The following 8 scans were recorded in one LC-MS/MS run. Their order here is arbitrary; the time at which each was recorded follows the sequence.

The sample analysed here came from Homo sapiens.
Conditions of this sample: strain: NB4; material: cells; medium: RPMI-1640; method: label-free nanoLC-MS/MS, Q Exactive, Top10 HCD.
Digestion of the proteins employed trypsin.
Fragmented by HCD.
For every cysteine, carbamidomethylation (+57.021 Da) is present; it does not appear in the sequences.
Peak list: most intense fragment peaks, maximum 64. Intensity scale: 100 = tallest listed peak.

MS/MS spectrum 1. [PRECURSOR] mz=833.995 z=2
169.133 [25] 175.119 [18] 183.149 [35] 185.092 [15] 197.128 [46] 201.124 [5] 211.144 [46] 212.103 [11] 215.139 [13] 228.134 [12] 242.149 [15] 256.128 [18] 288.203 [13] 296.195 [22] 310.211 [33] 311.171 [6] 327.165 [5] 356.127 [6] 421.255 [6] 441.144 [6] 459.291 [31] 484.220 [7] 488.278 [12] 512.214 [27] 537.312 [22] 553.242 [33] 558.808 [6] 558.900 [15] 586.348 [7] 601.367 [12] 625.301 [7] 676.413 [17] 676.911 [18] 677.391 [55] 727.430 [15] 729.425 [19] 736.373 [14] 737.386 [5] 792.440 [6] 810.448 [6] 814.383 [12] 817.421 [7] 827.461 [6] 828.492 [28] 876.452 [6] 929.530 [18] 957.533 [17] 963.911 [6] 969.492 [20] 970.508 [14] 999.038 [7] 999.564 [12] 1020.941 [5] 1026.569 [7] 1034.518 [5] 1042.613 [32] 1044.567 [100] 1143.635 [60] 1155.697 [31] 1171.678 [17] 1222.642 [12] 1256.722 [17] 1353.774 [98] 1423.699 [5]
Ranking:
  ITVPLVSEVQIAQ[Deamidated]LR (0.90)
Fragment annotation:
| m/z | ion |
|---|---|
| 175.119 | y1 |
| 183.149 | int. PL-28 |
| 197.128 | b2-18 |
| 201.124 | int. TV |
| 211.144 | int. PL |
| 215.139 | b2 |
| 228.134 | int. VQ |
| 242.149 | int. QI |
| 288.203 | y2 |
| 296.195 | b3-18 |
| 310.211 | int. VPL |
| 488.278 | y4 |
| 601.367 | y5 |
| 677.391 | y12^2 |
| 729.425 | y6 |
| 828.492 | y7 |
| 957.533 | y8 |
| 1044.567 | y9 |
| 1143.635 | y10 |
| 1256.722 | y11 |
| 1353.774 | y12 |
tR = 95.8 min

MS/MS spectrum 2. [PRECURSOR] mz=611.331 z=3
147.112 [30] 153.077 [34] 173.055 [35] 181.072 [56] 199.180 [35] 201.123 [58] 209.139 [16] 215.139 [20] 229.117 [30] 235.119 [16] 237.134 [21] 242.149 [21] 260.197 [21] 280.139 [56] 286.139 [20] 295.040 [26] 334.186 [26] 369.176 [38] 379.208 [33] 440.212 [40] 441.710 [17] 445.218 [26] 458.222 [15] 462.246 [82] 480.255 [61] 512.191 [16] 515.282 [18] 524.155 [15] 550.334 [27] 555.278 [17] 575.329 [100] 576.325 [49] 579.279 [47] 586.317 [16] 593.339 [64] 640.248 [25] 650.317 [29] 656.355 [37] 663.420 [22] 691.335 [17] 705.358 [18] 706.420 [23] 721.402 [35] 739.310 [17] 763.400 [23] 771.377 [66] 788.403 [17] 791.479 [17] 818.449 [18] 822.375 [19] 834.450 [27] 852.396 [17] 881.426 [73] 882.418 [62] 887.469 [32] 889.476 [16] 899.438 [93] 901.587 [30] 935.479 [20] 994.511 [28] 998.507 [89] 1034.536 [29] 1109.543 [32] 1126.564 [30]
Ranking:
  [Carbamyl]-HVVTLLQVQDCHVLK (0.99)
Fragment annotation:
| m/z | ion |
|---|---|
| 147.112 | y1 |
| 153.077 | a1 |
| 181.072 | b1 |
| 201.123 | int. VT |
| 209.139 | int. HV-28 |
| 215.139 | int. TL |
| 237.134 | int. HV |
| 242.149 | int. LQ |
| 260.197 | y2 |
| 280.139 | b2 |
| 379.208 | b3 |
| 441.710 | y7-17^2 |
| 462.246 | b4-18 |
| 480.255 | b4 |
| 512.191 | int. DCHV |
| 555.278 | y9-17^2 |
| 575.329 | b5-18 |
| 593.339 | b5 |
| 656.355 | y5 |
| 706.420 | b6 |
| 771.377 | y6 |
| 881.426 | y7-18 |
| 882.418 | y7-17 |
| 899.438 | y7 |
| 998.507 | y8 |
| 1109.543 | y9-17 |
| 1126.564 | y9 |
tR = 73.0 min

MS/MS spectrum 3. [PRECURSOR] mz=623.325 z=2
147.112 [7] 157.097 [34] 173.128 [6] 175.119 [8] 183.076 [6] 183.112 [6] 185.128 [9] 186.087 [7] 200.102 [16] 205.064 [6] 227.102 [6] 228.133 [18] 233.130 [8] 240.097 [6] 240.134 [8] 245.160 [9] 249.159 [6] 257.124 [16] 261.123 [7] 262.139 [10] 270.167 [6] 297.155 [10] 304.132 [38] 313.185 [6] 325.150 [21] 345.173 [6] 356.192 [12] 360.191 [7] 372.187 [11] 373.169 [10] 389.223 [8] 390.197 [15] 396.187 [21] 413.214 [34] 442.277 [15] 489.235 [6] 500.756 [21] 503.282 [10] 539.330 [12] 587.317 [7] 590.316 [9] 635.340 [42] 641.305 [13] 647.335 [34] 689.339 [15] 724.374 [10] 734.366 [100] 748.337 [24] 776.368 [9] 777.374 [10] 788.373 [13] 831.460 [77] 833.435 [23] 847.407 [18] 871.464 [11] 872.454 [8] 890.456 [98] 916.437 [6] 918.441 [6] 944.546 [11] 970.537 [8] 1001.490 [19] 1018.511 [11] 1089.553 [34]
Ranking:
  [Carbamyl]-IAQGVSGSIQDK (0.99)
Fragment annotation:
| m/z | ion |
|---|---|
| 147.112 | y1 |
| 157.097 | b1 |
| 186.087 | int. QG |
| 200.102 | int. AQ |
| 228.133 | b2 |
| 257.124 | int. AQG |
| 262.139 | y2 |
| 356.192 | b3 |
| 372.187 | y3-18 |
| 373.169 | y3-17 |
| 390.197 | y3 |
| 396.187 | b4-17 |
| 413.214 | b4 |
| 500.756 | y10-18^2 |
| 503.282 | y4 |
| 590.316 | y5 |
| 647.335 | y6 |
| 734.366 | y7 |
| 833.435 | y8 |
| 890.456 | y9 |
| 1001.490 | y10-17 |
| 1018.511 | y10 |
| 1089.553 | y11 |
tR = 66.7 min

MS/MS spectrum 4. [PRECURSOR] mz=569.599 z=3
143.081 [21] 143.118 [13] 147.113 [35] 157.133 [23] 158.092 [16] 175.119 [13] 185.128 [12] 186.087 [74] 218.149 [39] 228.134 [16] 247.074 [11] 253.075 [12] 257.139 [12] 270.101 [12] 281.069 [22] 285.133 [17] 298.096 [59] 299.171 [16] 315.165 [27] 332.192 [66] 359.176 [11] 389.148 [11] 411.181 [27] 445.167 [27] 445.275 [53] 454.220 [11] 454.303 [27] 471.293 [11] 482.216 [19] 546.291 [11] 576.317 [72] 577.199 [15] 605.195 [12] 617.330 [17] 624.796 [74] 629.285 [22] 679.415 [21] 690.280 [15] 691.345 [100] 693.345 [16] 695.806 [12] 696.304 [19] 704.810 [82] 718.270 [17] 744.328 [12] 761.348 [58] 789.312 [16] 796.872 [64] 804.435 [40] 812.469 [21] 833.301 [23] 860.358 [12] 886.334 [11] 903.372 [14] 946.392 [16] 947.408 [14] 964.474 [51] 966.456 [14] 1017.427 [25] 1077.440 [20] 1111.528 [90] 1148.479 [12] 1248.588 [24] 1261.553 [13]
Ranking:
  [Carbamyl]-AALCHFCIDMLNAK (0.99)
Fragment annotation:
| m/z | ion |
|---|---|
| 147.113 | y1 |
| 157.133 | int. AL-28 |
| 158.092 | a2 |
| 185.128 | int. AL |
| 186.087 | b2 |
| 218.149 | y2 |
| 228.134 | int. LN |
| 247.074 | int. DM |
| 257.139 | int. HF-28 |
| 270.101 | int. CH-28 |
| 285.133 | int. HF |
| 298.096 | int. CH |
| 299.171 | b3 |
| 315.165 | y3-17 |
| 332.192 | y3 |
| 359.176 | int. MLN |
| 389.148 | int. CID |
| 411.181 | int. LCH |
| 445.167 | int. CHF |
| 445.275 | y4 |
| 482.216 | int. ALCH |
| 576.317 | y5 |
| 605.195 | int. CHFC |
| 624.796 | y10^2 |
| 691.345 | y6 |
| 695.806 | y11-18^2 |
| 696.304 | y11-17^2 |
| 704.810 | y11^2 |
| 761.348 | y12^2 |
| 796.872 | y13^2 |
| 804.435 | y7 |
| 1111.528 | y9 |
| 1248.588 | y10 |
tR = 91.4 min

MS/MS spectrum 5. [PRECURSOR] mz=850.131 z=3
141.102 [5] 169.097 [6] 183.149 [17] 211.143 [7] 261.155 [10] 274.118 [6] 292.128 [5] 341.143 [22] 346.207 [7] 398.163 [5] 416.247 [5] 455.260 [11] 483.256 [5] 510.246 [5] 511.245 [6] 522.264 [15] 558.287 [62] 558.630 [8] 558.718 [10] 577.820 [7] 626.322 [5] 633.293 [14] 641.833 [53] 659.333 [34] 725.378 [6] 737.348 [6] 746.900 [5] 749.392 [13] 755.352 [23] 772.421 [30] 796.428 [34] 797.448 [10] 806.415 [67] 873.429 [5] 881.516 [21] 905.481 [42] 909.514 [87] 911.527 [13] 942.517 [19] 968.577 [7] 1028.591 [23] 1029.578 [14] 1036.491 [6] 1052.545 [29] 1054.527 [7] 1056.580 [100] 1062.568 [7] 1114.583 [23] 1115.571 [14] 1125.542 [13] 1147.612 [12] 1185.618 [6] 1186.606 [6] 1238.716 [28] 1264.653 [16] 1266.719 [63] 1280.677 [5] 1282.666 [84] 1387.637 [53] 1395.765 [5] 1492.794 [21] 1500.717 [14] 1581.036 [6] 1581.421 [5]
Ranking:
  [Carbamyl]-ERPISLGIFPLPAGDGLLTPDAQK (0.99)
Fragment annotation:
| m/z | ion |
|---|---|
| 141.102 | int. PA-28 |
| 169.097 | int. PA |
| 183.149 | int. PI-28 |
| 211.143 | int. PI |
| 341.143 | int. PAGD |
| 346.207 | y3 |
| 398.163 | int. PAGDG |
| 455.260 | b8^2 |
| 522.264 | b4-17 |
| 558.287 | y5 |
| 626.322 | b5 |
| 641.833 | y13^2 |
| 659.333 | y6 |
| 746.900 | y15^2 |
| 772.421 | y7 |
| 796.428 | b7 |
| 881.516 | a8 |
| 905.481 | y18^2 |
| 909.514 | b8 |
| 942.517 | y9 |
| 1028.591 | a9 |
| 1056.580 | b9 |
| 1114.583 | y11 |
| 1185.618 | y12 |
| 1238.716 | a11 |
| 1264.653 | y13-18 |
| 1266.719 | b11 |
| 1282.666 | y13 |
| 1492.794 | y15 |
tR = 108.8 min

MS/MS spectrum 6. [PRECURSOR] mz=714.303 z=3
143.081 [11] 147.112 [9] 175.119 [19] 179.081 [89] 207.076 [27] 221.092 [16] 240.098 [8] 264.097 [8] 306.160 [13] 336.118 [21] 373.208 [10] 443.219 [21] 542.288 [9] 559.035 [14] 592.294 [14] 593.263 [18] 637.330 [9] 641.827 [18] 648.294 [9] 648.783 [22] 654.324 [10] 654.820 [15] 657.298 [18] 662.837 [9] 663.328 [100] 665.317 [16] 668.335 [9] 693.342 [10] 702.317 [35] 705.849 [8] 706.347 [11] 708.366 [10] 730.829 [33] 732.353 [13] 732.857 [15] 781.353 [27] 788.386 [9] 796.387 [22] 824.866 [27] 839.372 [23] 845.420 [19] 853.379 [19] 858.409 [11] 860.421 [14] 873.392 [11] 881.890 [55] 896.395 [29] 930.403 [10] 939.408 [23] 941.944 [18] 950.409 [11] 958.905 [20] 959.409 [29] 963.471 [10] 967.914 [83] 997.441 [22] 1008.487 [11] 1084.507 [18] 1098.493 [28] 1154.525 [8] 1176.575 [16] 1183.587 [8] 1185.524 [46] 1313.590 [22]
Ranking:
  [Carbamyl]-YGDGGSTFQSTTGHCVHMR (0.99)
Fragment annotation:
| m/z | ion |
|---|---|
| 175.119 | y1 |
| 179.081 | a1 |
| 207.076 | b1 |
| 264.097 | b2 |
| 306.160 | y2 |
| 443.219 | y3 |
| 542.288 | y4 |
| 593.263 | y10^2 |
| 648.294 | y11-18^2 |
| 648.783 | y11-17^2 |
| 657.298 | y11^2 |
| 702.317 | y5 |
| 730.829 | y12^2 |
| 781.353 | y13^2 |
| 824.866 | y14^2 |
| 839.372 | y6 |
| 853.379 | y15^2 |
| 881.890 | y16^2 |
| 896.395 | y7 |
| 930.403 | y17-18^2 |
| 939.408 | y17^2 |
| 958.905 | y18-18^2 |
| 959.409 | y18-17^2 |
| 967.914 | y18^2 |
| 997.441 | y8 |
| 1098.493 | y9 |
| 1185.524 | y10 |
| 1313.590 | y11 |
tR = 50.6 min

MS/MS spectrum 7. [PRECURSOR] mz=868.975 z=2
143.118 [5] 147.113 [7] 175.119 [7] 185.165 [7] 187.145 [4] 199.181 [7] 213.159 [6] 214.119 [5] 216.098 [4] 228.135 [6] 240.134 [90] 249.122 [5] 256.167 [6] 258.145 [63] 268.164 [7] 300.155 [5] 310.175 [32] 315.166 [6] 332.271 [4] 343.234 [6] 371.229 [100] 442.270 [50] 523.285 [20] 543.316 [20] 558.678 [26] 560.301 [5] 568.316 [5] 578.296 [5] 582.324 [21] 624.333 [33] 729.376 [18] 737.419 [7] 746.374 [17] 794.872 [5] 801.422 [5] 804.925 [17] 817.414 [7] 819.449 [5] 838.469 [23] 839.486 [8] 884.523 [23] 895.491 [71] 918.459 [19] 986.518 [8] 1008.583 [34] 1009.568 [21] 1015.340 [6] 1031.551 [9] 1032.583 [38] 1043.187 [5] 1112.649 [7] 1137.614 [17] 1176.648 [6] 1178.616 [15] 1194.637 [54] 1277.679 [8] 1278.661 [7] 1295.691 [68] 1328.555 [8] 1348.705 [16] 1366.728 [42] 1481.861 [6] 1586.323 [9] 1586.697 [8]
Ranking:
  [Carbamyl]-TILATGELGTLTNVYK (0.99)
Fragment annotation:
| m/z | ion |
|---|---|
| 147.113 | y1 |
| 214.119 | int. NV |
| 216.098 | int. TN |
| 240.134 | b2-18 |
| 258.145 | b2 |
| 300.155 | int. GEL |
| 310.175 | y2 |
| 315.166 | int. TNV |
| 343.234 | a3 |
| 371.229 | b3 |
| 442.270 | b4 |
| 523.285 | y4 |
| 543.316 | b5 |
| 560.301 | y10-18^2 |
| 582.324 | b6-18 |
| 624.333 | y5 |
| 729.376 | b7 |
| 737.419 | y6 |
| 838.469 | y7 |
| 895.491 | y8 |
| 1008.583 | y9 |
| 1137.614 | y10 |
| 1176.648 | y11-18 |
| 1194.637 | y11 |
| 1277.679 | y12-18 |
| 1278.661 | y12-17 |
| 1295.691 | y12 |
| 1348.705 | y13-18 |
| 1366.728 | y13 |
tR = 107.5 min

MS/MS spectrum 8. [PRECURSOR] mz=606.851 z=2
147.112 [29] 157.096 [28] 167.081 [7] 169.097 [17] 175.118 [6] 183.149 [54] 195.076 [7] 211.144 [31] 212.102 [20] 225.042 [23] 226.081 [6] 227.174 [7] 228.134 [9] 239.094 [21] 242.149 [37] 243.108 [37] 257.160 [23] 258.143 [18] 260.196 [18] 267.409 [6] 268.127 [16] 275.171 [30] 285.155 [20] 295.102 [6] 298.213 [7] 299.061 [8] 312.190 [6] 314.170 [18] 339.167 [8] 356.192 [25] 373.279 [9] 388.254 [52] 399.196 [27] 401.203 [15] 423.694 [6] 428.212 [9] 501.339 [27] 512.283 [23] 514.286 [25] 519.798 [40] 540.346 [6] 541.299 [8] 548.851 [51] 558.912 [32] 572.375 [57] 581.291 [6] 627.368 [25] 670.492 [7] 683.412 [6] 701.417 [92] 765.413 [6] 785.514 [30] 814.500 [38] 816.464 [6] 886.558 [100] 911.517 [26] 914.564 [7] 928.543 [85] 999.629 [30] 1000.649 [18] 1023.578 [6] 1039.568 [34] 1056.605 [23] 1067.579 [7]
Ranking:
  [Carbamyl]-IQNLEALLQK (0.99)
Fragment annotation:
| m/z | ion |
|---|---|
| 147.112 | y1 |
| 157.096 | b1 |
| 227.174 | int. LL |
| 228.134 | int. NL |
| 242.149 | int. LQ |
| 243.108 | int. QN |
| 257.160 | a2 |
| 258.143 | y2-17 |
| 268.127 | b2-17 |
| 275.171 | y2 |
| 285.155 | b2 |
| 298.213 | int. ALL |
| 314.170 | int. LEA |
| 356.192 | int. QNL |
| 388.254 | y3 |
| 399.196 | b3 |
| 428.212 | int. NLEA |
| 501.339 | y4 |
| 512.283 | b4 |
| 519.798 | y9-18^2 |
| 572.375 | y5 |
| 683.412 | y6-18 |
| 701.417 | y6 |
| 814.500 | y7 |
| 911.517 | y8-17 |
| 928.543 | y8 |
| 1039.568 | y9-17 |
| 1056.605 | y9 |
tR = 114.4 min